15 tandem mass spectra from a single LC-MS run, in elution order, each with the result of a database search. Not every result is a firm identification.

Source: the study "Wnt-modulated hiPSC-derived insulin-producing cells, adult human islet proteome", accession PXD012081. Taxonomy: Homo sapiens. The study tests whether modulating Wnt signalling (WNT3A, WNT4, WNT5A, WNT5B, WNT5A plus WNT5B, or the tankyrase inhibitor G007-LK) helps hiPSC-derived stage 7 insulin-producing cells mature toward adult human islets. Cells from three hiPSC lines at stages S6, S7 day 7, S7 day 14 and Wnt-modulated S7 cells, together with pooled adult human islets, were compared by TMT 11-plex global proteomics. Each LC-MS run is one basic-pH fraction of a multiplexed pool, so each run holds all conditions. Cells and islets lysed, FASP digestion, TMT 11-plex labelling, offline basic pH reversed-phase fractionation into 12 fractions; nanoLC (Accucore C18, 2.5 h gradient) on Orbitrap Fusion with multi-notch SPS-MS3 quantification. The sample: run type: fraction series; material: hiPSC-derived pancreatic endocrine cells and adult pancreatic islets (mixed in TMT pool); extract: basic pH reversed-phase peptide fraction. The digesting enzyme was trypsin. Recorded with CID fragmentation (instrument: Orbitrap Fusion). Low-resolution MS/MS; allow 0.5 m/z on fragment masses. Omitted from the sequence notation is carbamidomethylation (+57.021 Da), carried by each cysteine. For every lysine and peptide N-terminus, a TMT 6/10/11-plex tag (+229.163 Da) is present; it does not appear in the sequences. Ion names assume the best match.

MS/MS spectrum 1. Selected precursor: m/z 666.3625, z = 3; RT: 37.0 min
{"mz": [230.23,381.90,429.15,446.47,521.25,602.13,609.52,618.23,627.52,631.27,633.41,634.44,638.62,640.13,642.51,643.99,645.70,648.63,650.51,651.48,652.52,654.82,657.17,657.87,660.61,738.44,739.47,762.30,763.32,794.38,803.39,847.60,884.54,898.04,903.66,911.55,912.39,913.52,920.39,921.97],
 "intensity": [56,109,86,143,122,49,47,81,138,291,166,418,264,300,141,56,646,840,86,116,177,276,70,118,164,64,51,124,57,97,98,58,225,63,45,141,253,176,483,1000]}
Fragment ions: 446.47 is y5++; 803.39 is y11++; 521.25 is b2 +YQ; 634.44 is b3 +L; 847.60 is b10++; 912.39 is b11++ +E; 381.90 is y4++ or b4++; 618.23 is y8++ or b8++; 762.30 is y4 or b4; 660.61 is parent-H2O+++
Top hit: YQLQSQEETKER - 99%
Monoisotopic mass: 1996.0631 Da; Explained intensity: 20%; Bonds covered: 6 of 11; Source protein: Neuron navigator 1 (NAV1, Q8NEY1); Observed mass: 1996.066 Da

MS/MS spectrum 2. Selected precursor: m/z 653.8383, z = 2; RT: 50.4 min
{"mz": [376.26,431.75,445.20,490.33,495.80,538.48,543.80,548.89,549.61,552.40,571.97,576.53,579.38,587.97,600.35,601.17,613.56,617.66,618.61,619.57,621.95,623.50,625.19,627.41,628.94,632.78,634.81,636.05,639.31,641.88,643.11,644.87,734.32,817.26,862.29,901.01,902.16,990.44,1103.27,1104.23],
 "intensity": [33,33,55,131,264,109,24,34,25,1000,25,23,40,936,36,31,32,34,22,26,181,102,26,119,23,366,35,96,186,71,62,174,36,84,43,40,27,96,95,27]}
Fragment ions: 445.20 is y4; 817.26 is y7 +PM[Oxidation]Q; 490.33 is b2 +LM[Oxidation]; 734.32 is b4 +PM[Oxidation]; 862.29 is b5 +Q; 990.44 is b6 +Q; 644.87 is parent-H2O++
Top hit: LM[Oxidation]PM[Oxidation]QQIAN - 90%
Monoisotopic mass: 1305.6624 Da; Explained intensity: 13%; Bonds covered: 4 of 8; Source protein: Succinyl-CoA:3-ketoacid coenzyme A transferase 1, mitochondrial (OXCT1, P55809); Observed mass: 1305.662 Da

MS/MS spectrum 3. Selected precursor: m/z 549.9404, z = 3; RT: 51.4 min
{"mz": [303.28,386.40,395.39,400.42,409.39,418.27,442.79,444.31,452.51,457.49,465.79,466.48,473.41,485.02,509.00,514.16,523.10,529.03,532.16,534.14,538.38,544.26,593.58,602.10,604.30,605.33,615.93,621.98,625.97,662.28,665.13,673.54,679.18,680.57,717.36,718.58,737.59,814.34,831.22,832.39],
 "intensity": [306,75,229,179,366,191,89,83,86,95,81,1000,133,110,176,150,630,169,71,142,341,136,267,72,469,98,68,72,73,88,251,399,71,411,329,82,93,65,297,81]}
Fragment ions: 303.28 is y3 +GAR; 418.27 is y4 +D; 604.30 is y5 +W; 717.36 is y6 +L; 485.02 is y8++ +HN; 680.57 is b4; 409.39 is b5++ +H; 466.48 is b6++ +N; 523.10 is b7++ +L; 615.93 is b8++ +W; 673.54 is b9++ +D; 737.59 is b11++ +GA; 457.49 is b6-H2O++; 544.26 is parent-H2O+++; 605.33 is y5 M+1
Top hit: EAYSHNLWDGAR - 99%
Monoisotopic mass: 1646.8004 Da; Explained intensity: 58%; Bonds covered: 7 of 11; Source protein: DGAT1/2-independent enzyme synthesizing storage lipids (TMEM68, Q96MH6); Observed mass: 1646.799 Da

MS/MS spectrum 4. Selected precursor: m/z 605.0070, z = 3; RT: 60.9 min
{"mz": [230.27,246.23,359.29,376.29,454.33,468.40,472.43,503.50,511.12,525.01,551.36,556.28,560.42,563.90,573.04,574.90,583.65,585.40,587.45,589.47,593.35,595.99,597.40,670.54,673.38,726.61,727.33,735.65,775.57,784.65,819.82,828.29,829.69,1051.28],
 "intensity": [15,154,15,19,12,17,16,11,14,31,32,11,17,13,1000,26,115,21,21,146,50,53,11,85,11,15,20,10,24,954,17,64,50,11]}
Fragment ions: 246.23 is y2 +AR; 587.45 is b1 +K; 775.57 is b3 +TS; 525.01 is b5++ +CL; 727.33 is b8++ +QYL; 784.65 is b9++ +D; 670.54 is b7++ or b2-H2O
Top hit: KTSCLQYLDAR - 99%
Monoisotopic mass: 1811.9969 Da; Explained intensity: 42%; Bonds covered: 5 of 10; Source protein: Protein phosphatase 1 regulatory subunit 37 (PPP1R37, O75864); Observed mass: 1811.999 Da

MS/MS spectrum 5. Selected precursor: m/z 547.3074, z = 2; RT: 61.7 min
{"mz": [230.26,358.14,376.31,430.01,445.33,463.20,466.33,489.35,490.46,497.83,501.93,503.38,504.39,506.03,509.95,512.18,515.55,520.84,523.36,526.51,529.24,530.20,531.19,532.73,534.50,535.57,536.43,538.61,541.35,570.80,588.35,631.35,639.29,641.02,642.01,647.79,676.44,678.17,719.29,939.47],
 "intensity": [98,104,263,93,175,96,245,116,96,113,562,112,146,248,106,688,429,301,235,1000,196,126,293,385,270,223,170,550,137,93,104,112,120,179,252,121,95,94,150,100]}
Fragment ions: 506.03 is y4; 358.14 is b1 +Q; 489.35 is b2 +M; 588.35 is b3 +V; 719.29 is b4 +M; 538.61 is parent-H2O++
Top hit: QMVMSLR - 90%
Monoisotopic mass: 1092.5987 Da; Explained intensity: 14%; Bonds covered: 4 of 6; Source protein: E3 SUMO-protein ligase PIAS1 (PIAS1, O75925); Observed mass: 1092.600 Da

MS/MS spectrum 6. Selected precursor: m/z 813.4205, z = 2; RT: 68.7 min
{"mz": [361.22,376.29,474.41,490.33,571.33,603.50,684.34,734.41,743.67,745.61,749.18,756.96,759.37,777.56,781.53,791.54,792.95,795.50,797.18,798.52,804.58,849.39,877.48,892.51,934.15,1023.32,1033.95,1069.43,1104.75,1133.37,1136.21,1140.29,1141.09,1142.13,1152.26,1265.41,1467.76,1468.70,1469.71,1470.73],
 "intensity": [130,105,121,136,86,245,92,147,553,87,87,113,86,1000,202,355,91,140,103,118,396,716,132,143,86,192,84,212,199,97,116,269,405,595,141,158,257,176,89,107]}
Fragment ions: 376.29 is y1 +K; 490.33 is y2 +N; 777.56 is y5 +GTE; 892.51 is y6 +D; 1023.32 is y7 +M; 1265.41 is y9 +IE; 361.22 is b1 +M; 474.41 is b2 +I; 603.50 is b3 +E; 734.41 is b4 +M; 849.39 is b5 +D; 759.37 is y5-H2O; 804.58 is parent-H2O++
Top hit: MIEMDGTENK - 99%
Monoisotopic mass: 1624.8206 Da; Explained intensity: 42%; Bonds covered: 7 of 9; Source protein: Alpha-enolase (ENO1, P06733); Observed mass: 1624.826 Da

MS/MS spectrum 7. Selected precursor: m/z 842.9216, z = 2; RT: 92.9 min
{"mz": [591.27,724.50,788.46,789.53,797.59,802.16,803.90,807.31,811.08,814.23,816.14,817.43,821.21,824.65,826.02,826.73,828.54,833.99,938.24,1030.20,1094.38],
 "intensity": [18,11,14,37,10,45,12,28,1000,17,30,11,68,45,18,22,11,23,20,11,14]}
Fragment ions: 802.16 is b5; 833.99 is parent-H2O++
Top hit: SCNPNLM[Oxidation]SFITR - 60%
Observed mass: 1683.829 Da

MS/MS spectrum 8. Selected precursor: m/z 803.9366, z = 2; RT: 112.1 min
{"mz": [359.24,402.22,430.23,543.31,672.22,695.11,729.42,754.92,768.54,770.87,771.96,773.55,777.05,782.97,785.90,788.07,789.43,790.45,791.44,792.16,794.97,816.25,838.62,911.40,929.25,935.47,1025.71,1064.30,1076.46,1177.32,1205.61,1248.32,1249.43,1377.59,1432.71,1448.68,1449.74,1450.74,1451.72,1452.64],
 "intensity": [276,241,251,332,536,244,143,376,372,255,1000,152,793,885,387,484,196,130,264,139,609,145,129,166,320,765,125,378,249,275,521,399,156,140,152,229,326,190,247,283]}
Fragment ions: 791.44 is y6; 935.47 is y8 +GS; 1064.30 is y9 +E; 1177.32 is y10 +L; 1248.32 is y11 +A; 359.24 is b1 +E; 430.23 is b2 +A; 543.31 is b3 +L; 672.22 is b4 +E; 729.42 is b5 +G; 816.25 is b6 +S; 929.25 is b7 +L; 1076.46 is b8 +F; 1205.61 is b9 +E; 1432.71 is b11 +VQ; 911.40 is b7-H2O; 402.22 is y3 or a2; 794.97 is parent-H2O++; 1249.43 is y11 M+1
Top hit: EALEGSLFEVQR - 99%
Monoisotopic mass: 1605.8565 Da; Explained intensity: 47%; Bonds covered: 10 of 11; Source protein: Rootletin (CROCC, Q5TZA2); Observed mass: 1605.859 Da

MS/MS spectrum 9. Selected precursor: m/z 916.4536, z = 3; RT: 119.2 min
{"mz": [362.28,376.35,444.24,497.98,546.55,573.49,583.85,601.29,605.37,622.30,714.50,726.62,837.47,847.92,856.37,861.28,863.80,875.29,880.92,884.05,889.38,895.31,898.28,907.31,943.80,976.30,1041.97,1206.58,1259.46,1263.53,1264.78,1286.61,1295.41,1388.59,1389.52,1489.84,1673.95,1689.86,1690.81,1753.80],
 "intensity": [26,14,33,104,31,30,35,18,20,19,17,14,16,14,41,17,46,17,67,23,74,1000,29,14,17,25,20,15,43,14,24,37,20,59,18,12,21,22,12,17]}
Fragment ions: 362.28 is y6++; 497.98 is y9++ +AAE; 583.85 is y11++ +GD; 1753.80 is b13; 605.37 is y5-NH3; 444.24 is a2; 573.49 is a3
Top hit: ELELM[Oxidation]FGCQVEGDAAETPPRPR - 90%
Monoisotopic mass: 2746.3257 Da; Explained intensity: 13%; Bonds covered: 3 of 21; Source protein: Dual specificity mitogen-activated protein kinase kinase 1 (MAP2K1, Q02750); Observed mass: 2746.339 Da

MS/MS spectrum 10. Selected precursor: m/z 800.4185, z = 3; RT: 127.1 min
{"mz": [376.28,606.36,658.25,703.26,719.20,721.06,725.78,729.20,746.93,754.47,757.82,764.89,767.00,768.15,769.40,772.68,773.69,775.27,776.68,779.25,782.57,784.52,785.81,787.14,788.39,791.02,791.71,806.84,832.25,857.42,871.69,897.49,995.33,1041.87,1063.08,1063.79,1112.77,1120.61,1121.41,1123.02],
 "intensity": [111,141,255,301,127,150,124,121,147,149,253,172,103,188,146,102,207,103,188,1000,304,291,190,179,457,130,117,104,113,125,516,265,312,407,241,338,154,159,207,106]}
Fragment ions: 658.25 is y6; 1041.87 is y18++; 729.20 is b5; 806.84 is b12++; 871.69 is b13++ +E; 1063.79 is b17++; 782.57 is b6-H2O
Top hit: SPESVALIWERDEPGTEVR - 90%
Monoisotopic mass: 2398.2331 Da; Explained intensity: 23%; Bonds covered: 5 of 18; Source protein: Acetyl-coenzyme A synthetase 2-like, mitochondrial (ACSS1, Q9NUB1); Observed mass: 2398.234 Da

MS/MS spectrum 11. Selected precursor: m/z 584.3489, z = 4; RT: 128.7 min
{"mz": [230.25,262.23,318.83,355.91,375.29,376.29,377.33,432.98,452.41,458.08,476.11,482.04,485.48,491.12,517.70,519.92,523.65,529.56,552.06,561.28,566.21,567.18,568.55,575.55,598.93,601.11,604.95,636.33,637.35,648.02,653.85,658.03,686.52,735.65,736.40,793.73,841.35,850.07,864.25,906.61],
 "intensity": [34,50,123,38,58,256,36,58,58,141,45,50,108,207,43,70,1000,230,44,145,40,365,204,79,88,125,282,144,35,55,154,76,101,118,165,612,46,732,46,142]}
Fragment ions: 376.29 is y1 +K; 523.65 is y2 +M[Oxidation]; 262.23 is y2++; 636.33 is y3 +L; 318.83 is y3++; 375.29 is y4++ +L; 432.98 is y5++ +D; 601.11 is b7++; 658.03 is b8++ +N; 686.52 is b9++ +G; 736.40 is b10++ +V; 793.73 is b11++ +D; 850.07 is b12++ +L; 906.61 is b13++ +L; 377.33 is y1 M+1; 637.35 is y3 M+1
Top hit: AVQSLDKNGVDLLM[Oxidation]K - 99%
Monoisotopic mass: 2333.3597 Da; Explained intensity: 58%; Bonds covered: 8 of 14; Source protein: Actin-related protein 2/3 complex subunit 5 (ARPC5, O15511); Observed mass: 2333.366 Da

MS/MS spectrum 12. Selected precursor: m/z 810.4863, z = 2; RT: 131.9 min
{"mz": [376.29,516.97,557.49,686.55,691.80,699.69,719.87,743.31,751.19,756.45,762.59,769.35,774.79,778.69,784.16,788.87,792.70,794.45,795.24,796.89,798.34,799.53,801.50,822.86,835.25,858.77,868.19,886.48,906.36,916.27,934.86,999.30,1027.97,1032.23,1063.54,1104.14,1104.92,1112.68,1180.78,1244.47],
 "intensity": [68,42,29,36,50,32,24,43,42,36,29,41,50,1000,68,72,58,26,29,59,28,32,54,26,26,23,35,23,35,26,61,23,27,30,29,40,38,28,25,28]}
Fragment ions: 376.29 is y1 +K; 756.45 is y5; 1063.54 is y7 +M[Oxidation]C; 557.49 is b3 +TIL; 801.50 is parent-H2O++
Top hit: TILM[Oxidation]CGPLIK - 90%
Monoisotopic mass: 1618.9556 Da; Explained intensity: 9%; Bonds covered: 3 of 9; Source protein: Proline-, glutamic acid- and leucine-rich protein 1 (PELP1, Q8IZL8); Observed mass: 1618.958 Da

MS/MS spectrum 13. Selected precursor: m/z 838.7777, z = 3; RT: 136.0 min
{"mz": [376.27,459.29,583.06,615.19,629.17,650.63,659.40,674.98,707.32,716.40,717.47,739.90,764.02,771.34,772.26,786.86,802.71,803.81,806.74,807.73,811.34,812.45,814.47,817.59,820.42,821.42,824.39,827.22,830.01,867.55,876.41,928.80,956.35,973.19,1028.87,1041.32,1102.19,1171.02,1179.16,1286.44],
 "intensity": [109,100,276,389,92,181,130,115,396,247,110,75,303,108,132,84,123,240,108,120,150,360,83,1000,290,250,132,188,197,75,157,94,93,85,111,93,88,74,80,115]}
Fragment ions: 459.29 is y4; 1286.44 is y11; 807.73 is y14++ +VLD; 615.19 is b9++; 650.63 is b10++ +A; 707.32 is b11++ +L; 1028.87 is b16++; 1171.02 is b19++ +GIN; 956.35 is y8-NH3; 771.34 is b12++ or b5-NH3
Top hit: RTPM[Oxidation]GIVLDALEQQEEGINR - 90%
Monoisotopic mass: 2513.3111 Da; Explained intensity: 24%; Bonds covered: 6 of 19; Source protein: PRA1 family protein 3 (ARL6IP5, O75915); Observed mass: 2513.311 Da

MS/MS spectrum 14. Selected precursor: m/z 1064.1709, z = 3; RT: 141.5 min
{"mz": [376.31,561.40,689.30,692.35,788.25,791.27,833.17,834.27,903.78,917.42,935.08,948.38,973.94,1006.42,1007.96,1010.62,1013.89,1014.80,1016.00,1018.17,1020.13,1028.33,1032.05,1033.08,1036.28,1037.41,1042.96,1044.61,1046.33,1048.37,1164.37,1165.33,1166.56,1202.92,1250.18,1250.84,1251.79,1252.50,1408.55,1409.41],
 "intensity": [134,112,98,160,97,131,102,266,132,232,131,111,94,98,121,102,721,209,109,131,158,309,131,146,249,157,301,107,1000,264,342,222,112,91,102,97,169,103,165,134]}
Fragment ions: 376.31 is y1 +K; 561.40 is y3 +GQ; 692.35 is y4 +M; 791.27 is y5 +V; 1164.37 is y8 +PYL; 833.17 is b5; 1013.89 is b15++; 1250.18 is b19++; 1408.55 is b22++ +MGQ; 917.42 is b6-NH3; 1165.33 is y8 M+1
Top hit: DSLQCTCEEM[Oxidation]NDINAPYLVMGQK - 90%
Monoisotopic mass: 3189.4856 Da; Explained intensity: 32%; Bonds covered: 6 of 22; Source protein: Secreted frizzled-related protein 2 (SFRP2, Q96HF1); Observed mass: 3189.491 Da

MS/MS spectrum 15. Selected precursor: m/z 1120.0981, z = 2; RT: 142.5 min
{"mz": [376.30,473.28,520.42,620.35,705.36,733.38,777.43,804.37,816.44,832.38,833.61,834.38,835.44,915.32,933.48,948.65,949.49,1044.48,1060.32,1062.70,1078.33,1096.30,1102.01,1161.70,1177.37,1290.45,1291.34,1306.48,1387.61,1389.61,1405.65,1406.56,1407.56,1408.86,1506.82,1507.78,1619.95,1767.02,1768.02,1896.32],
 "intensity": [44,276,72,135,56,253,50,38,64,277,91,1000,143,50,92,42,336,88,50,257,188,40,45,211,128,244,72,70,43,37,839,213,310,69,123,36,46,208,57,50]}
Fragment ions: 376.30 is y1 +K; 520.42 is y3 +GS; 777.43 is y6 +GSL; 834.38 is y7 +G; 948.65 is y8 +N; 473.28 is b3 +GAD; 620.35 is b4 +F; 733.38 is b5 +L; 832.38 is b6 +V; 933.48 is b7 +T; 1062.70 is b8 +E; 1161.70 is b9 +V; 1290.45 is b10 +E; 816.44 is y7-H2O; 1060.32 is y9-NH3; 1389.61 is y12-NH3; 915.32 is b7-H2O; 1044.48 is b8-H2O; 1387.61 is b11-NH3; 705.36 is a5; 804.37 is a6; 835.44 is y7 M+1; 1291.34 is b10 M+1
Top hit: GADFLVTEVENGGSLGSK with an M+1 precursor - 90%
Monoisotopic mass: 2237.1945 Da; Explained intensity: 56%; Bonds covered: 12 of 17; Observed mass: 2238.182 Da (M+1 peak)